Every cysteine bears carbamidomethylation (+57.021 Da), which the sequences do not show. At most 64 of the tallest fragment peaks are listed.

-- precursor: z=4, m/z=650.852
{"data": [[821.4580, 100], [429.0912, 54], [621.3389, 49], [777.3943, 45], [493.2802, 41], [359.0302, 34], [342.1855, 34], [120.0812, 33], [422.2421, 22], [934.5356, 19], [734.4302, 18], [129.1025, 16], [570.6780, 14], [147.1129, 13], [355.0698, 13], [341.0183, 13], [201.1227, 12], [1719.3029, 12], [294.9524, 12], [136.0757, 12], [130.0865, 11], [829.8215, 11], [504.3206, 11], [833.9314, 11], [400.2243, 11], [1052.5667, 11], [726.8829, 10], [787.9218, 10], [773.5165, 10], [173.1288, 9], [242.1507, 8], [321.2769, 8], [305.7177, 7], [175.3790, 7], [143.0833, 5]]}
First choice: INGKHYNWAVAAPMILSLQAFQK
Probability correct: 0.90
Molecular formula: C121H186N32O30S
Monoisotopic mass: 2599.3733 Da
Source protein: Phosphatidate phosphatase LPIN3 (LPIN3, Q9BQK8)
Residues: 483-505
Taxon: Homo sapiens
Neutral mass: 2599.379 Da
Stretches of unproven order: I1-M14, F21-Q22
Fragment assignments:
* 147.1129 = y1
* 422.2421 = y3
* 493.2802 = y4
* 621.3389 = y5
* 734.4302 = y6
* 821.4580 = y7
* 934.5356 = y8
* 777.3943 = b14^2+
* 833.9314 = b15^2+
* 129.1025 = y1-H2O
* 130.0865 = y1-NH3
* 143.0833 = internal AA
* 173.1288 = internal LS-CO
* 201.1227 = internal LS
* 242.1507 = internal LQ
* 342.1855 = internal PMI
* 400.2243 = internal SLQA
* 120.0812 = immonium F
* 136.0757 = immonium Y

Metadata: Taxon: Homo sapiens. The sample was digested using trypsin. Fragmentation was carried out by HCD.